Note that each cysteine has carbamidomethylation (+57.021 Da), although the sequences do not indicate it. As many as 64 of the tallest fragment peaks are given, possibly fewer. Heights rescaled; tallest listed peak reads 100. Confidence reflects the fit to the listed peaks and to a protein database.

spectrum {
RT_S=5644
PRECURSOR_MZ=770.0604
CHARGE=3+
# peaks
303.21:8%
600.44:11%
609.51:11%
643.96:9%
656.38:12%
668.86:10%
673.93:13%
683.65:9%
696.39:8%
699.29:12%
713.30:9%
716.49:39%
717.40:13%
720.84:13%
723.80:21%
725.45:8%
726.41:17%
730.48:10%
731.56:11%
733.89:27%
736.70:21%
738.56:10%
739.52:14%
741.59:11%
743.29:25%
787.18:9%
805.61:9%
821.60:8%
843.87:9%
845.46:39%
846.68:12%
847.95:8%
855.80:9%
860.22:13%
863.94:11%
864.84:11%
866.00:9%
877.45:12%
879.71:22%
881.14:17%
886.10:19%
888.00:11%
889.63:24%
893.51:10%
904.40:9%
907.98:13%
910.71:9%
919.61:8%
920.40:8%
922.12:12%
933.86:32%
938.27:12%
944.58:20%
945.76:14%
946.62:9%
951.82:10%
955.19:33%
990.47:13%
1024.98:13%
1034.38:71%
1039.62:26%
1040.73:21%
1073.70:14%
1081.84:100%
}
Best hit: QLSAAGSKYIDTEVENAIN(+0.98)GVK (prob. 0.85); QLSAAGSKYIDTEVEN(+0.98)AINGVK (prob. 0.10)
The doubt is over which residue is modified.
Modifications: deamidation on N19 | Formula: C99H162N26O37 | Calculated monoisotopic mass: 2307.1594 Da | Share of listed intensity explained: 40% | Backbone bonds with an ion: 11 of 21 | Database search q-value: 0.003 | Measured neutral mass: 2307.159 Da
Peak labels, assuming the first: 303.21 [y3] | 716.49 [y7] | 717.40 [y7 13C] | 725.45 [b8-18] | 726.41 [b8-17] | 845.46 [y8] | 889.63 [b17^2+] | 919.61 [y17^2+] | 944.58 [y9] | 945.76 [y9 13C] | 955.19 [y18^2+] | 990.47 [y19^2+] | 1034.38 [y20^2+] | 1073.70 [y10] | 1081.84 [b21^2+]

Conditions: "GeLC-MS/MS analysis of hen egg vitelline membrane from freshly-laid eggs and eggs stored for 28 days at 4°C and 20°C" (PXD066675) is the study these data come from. organism=Gallus gallus. Sample conditions: strain: Lohmann Tradition laying hens; material: egg vitelline membrane; time: 0 days (freshly laid); treatment: none (freshly laid). The proteins had been digested by trypsin. Recorded on LTQ Orbitrap Velos. Fragment m/z values are accurate only to about 0.5.